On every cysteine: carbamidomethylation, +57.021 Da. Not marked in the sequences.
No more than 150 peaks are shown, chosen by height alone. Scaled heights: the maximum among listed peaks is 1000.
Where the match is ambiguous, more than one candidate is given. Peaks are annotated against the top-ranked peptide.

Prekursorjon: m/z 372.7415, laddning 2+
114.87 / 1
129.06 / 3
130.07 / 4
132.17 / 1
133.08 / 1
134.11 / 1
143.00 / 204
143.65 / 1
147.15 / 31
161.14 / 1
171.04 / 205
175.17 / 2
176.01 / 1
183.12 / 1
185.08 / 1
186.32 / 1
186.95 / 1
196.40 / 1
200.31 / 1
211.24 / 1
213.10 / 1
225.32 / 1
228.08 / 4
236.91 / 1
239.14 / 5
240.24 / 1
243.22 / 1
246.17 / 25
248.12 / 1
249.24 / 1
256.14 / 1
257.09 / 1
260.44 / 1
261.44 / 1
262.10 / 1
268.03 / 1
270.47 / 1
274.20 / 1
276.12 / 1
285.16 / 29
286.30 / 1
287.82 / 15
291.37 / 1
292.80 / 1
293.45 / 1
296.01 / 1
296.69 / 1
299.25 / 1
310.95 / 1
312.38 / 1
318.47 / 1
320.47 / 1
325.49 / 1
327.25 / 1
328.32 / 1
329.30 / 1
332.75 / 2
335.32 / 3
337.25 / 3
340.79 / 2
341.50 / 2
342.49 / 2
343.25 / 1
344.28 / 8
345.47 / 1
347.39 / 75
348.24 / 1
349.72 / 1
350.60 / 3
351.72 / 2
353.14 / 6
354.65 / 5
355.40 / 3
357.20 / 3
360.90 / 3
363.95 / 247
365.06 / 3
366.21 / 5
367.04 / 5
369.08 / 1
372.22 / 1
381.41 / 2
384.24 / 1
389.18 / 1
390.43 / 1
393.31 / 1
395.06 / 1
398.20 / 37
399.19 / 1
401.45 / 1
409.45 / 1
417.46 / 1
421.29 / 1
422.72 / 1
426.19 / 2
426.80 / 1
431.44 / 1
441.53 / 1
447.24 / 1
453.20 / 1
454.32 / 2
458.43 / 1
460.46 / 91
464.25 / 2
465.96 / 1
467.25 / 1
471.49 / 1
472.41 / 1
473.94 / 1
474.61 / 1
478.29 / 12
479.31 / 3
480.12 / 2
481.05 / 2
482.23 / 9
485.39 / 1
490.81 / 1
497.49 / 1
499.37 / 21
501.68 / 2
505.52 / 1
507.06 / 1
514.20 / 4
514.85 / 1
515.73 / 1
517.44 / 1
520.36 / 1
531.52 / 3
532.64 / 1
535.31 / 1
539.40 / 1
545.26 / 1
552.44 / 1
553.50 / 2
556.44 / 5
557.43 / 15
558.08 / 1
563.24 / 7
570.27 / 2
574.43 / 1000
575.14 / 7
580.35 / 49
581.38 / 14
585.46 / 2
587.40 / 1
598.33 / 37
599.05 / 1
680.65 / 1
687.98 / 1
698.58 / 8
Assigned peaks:
| m/z | ion |
|---|---|
| 147.15 | y1 +K |
| 246.17 | y2 +V |
| 347.39 | y3 +T |
| 460.46 | y4 +L |
| 574.43 | y5 +N |
| 171.04 | b2 +GL |
| 285.16 | b3 +N |
| 398.20 | b4 +L |
| 499.37 | b5 +T |
| 598.33 | b6 +V |
| 580.35 | b6-H2O |
| 143.00 | a2 |
| 363.95 | prec-H2O 2+ |
| 399.19 | b4 isotope |
| 581.38 | b6-H2O isotope |
Possible peptides:
1. GLNLTVK (probable, 90%)
Monoisotopic mass: 743.4541 Da
Backbone bonds with an ion: 5 of 6
Protein's organism: Rhizobium johnstonii
Neutral mass: 743.468 Da

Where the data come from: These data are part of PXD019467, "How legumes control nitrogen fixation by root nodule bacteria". Species of origin: Rhizobium johnstonii 3841. The sample: strain: 3841; material: bacterial cells (nodule bacteroids mixed with free-living cells); mix: unlabelled pea nodule bacteroids vs 15N-labelled free-living cells (AMS with succinate). The enzyme used for digestion was trypsin. Acquisition details: instrument LTQ Orbitrap, fragmentation CID. Fragment tolerance: 0.5 m/z.